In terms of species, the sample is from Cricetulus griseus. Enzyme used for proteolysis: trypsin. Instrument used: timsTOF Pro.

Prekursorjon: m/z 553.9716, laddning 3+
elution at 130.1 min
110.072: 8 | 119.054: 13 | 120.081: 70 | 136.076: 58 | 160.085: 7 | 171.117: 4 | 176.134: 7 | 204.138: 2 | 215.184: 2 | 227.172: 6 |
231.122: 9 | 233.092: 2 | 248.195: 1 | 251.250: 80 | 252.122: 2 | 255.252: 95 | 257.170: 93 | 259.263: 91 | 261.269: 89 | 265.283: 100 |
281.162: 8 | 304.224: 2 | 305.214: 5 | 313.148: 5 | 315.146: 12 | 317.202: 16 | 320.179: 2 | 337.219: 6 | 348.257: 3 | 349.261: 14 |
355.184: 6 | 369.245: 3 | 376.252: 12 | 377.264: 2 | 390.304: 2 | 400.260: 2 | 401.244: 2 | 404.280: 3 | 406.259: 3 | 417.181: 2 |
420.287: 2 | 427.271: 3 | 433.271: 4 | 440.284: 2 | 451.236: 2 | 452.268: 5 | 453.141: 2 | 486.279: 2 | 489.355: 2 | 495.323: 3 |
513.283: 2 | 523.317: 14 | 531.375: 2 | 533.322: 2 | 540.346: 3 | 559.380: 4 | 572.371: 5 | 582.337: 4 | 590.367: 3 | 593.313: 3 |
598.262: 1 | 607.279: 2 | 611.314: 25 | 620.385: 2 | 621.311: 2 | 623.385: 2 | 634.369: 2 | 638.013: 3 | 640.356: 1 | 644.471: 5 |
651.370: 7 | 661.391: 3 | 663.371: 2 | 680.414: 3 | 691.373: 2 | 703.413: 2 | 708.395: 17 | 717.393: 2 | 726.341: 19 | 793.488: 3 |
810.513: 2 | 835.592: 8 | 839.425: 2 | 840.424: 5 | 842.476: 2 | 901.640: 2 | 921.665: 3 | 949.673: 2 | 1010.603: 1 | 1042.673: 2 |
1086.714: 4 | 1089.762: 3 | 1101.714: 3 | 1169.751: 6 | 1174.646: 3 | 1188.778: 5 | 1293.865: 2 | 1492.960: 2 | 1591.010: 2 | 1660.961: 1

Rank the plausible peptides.
(tmtpro)-AFQGLLDSYSVR (almost certain, 99%)

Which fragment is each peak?
120.081 (imm. F), 136.076 (imm. Y), 611.314 (y5+), 726.341 (y6+), 708.395 (b4+), 523.317 (b2+), 376.252 (b1+), 651.370 (b3+), 305.214 (whole tag), 495.323 (a2+), 593.313 (y5-H2O+), 348.257 (a1+), 623.385 (a3+), 691.373 (b4-NH3+), 839.425 (y7+)

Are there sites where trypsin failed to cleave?
No.